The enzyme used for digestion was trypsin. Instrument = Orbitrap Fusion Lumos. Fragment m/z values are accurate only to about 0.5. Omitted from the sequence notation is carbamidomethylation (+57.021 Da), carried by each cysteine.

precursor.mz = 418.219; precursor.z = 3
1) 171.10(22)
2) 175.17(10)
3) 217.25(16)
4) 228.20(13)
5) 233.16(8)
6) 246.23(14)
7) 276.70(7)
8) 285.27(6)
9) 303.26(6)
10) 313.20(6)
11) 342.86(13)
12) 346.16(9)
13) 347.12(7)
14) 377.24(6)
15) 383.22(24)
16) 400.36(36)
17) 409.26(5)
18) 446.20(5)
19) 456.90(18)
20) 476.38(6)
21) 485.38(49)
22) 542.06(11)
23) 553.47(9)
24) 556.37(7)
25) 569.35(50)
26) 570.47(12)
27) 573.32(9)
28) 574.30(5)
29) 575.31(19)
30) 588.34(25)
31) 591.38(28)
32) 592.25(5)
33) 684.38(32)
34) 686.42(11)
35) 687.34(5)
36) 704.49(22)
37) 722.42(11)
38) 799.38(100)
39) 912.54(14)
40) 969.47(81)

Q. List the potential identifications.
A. IGLGLDDWHAR (confidence 0.99)

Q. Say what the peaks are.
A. 799.38 (y6); 969.47 (y8); 569.35 (y4); 485.38 (y8^2); 400.36 (y6^2); 684.38 (y5 or b7); 383.22 (y3); 171.10 (b2); 456.90 (y7^2); 912.54 (y7); 246.23 (y2); 342.86 (y5^2 or b7^2); 542.06 (y9^2); 175.17 (y1); 476.38 (y8-H2O^2); 313.20 (a4)

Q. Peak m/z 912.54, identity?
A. At m/z 912.54 the ion is y7, which denotes the last 7 residues (LDDWHAR), charge 1+.

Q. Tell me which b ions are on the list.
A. b2.